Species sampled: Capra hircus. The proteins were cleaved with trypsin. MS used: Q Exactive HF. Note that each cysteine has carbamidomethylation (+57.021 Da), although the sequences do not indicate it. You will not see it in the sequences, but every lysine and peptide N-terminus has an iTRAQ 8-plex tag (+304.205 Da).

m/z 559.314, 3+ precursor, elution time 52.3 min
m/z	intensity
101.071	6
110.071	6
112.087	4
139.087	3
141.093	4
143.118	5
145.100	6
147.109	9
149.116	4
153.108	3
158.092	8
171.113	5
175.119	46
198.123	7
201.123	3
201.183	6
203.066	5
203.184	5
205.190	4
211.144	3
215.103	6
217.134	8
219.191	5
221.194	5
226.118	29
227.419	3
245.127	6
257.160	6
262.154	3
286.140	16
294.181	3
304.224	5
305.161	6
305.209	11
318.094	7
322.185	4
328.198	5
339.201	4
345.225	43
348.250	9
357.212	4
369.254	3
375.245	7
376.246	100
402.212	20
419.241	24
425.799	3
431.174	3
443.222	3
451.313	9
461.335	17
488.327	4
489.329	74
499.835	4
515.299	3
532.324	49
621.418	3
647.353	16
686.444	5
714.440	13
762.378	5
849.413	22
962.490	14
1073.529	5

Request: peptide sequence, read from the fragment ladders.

In neutral form, the 3+ precursor at m/z 559.314 has a mass of 1674.920 Da.

Reading from the C-terminal end, the y series starts at water plus a proton (19.018):
y1 175.119: +156.101 = R
y2 322.185: +147.066 = F
y3 419.241: +97.056 = P
y4 532.324: +113.083 = L/I
y5 647.353: +115.029 = D
y6 762.378: +115.025 = D
y7 849.413: +87.035 = S
y8 962.490: +113.077 = L/I
Taking the last y ion from MH+ leaves 713.44 = an unread stretch

b ladder as read from the N-terminus, with a proton (1.007) as the base:
b1 376.246: +375.239 = A with the terminal +304.21
b2 489.329: +113.083 = L/I
b4 714.440: +225.111 = a gap, perhaps P + Q

From these steps alone: AL{225.111}LSDDLPFR. I and L are not distinguished.

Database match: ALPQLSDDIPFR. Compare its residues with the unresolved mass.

225.111 Da is PQ, whose residues add up to 225.111.
Calculated mass 1674.925 Da; observed 1674.920 Da.

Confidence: 0.99
Peak annotations:
m/z 175.119: y1
m/z 322.185: y2
m/z 419.241: y3
m/z 532.324: y4
m/z 647.353: y5
m/z 762.378: y6
m/z 849.413: y7
m/z 962.490: y8
m/z 376.246: b1
m/z 489.329: b2
m/z 714.440: b4
m/z 158.092: y1-NH3
m/z 305.161: y2-NH3
m/z 402.212: y3-NH3
m/z 515.299: y4-NH3
m/z 1073.529: y9-NH3
m/z 348.250: a1
m/z 461.335: a2
m/z 198.123: PQ-CO internal
m/z 201.123: LS internal
m/z 203.066: SD internal
m/z 211.144: LP internal
m/z 217.134: PF-CO internal
m/z 226.118: PQ internal
m/z 245.127: PF internal
m/z 318.094: SDD internal
m/z 339.201: LPQ internal
m/z 431.174: LSDD internal
m/z 101.071: immonium Q
m/z 112.087: immonium R-NH3